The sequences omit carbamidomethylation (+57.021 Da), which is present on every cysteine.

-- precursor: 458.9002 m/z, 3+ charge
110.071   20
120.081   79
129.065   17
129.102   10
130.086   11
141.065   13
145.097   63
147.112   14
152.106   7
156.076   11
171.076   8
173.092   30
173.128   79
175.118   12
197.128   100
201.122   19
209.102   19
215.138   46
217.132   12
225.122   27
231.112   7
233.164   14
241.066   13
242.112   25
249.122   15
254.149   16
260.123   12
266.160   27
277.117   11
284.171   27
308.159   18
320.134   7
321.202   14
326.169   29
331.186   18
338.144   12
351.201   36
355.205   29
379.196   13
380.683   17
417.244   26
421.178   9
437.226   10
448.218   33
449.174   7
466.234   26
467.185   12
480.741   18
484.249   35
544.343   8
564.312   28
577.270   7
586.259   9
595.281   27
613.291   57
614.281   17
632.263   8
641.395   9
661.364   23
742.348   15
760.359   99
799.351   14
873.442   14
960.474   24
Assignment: ELTASLFEEAHK
Confidence: firm
Modified residues: none; Formula: C61H95N15O21; Monoisotopic mass: 1373.6827 Da; Explained intensity: 63%; Bond coverage: 8 of 11; Observed mass: 1373.679 Da; Order not fixed by the main ion series: E1-A4
Fragment matches: {"immonium H": 110.07, "immonium F": 120.08, "y1-H2O": 129.10, "y1-NH3": 130.09, "int. TA-CO": 145.10, "y1": 147.11, "int. TA": 173.09, "int. SL-CO": 173.13, "int. SL": 201.12, "int. AH": 209.10, "a2": 215.14, "b2-H2O": 225.12, "int. TAS-H2O": 242.11, "int. FE-CO": 249.12, "int. TAS": 260.12, "y2-H2O": 266.16, "int. FE": 277.12, "y2": 284.17, "int. EAH-H2O": 320.13, "b3-H2O": 326.17, "int. EAH": 338.14, "y3": 355.21, "y6(2+)": 380.68, "y7(2+)": 437.23, "int. EEAH": 467.19, "y8(2+)": 480.74, "y4": 484.25, "y5-H2O": 595.28, "y5": 613.29, "y6-H2O": 742.35, "y6": 760.36, "y7": 873.44, "y8": 960.47}

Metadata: Sample species: Homo sapiens. Dissociation method: HCD.